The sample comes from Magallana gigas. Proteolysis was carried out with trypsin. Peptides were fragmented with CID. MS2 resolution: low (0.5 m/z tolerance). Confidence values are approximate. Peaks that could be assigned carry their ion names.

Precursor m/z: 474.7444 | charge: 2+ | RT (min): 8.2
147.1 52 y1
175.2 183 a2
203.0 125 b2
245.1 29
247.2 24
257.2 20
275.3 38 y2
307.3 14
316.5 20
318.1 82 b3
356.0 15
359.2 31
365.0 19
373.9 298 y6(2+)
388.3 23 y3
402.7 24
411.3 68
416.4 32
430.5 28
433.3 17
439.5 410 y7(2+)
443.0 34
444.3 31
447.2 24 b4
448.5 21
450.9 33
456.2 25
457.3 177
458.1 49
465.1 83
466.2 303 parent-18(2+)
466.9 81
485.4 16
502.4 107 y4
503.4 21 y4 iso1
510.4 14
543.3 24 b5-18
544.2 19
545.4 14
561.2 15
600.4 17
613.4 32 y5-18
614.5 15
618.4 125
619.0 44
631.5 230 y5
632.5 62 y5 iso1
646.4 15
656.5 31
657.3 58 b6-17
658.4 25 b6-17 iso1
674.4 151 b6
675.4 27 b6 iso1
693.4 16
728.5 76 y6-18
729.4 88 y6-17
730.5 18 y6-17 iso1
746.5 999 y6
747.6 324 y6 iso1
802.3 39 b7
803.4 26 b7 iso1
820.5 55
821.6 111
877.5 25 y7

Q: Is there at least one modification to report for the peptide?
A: None.

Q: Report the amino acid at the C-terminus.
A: K, that is, lysine.

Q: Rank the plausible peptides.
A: AMDENLKK (confidence 99%)

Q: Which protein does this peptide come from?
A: ribonuclease H (CGI_10021260, K1RAT8), residues 8 to 15; number of other genes with the same peptide: 2.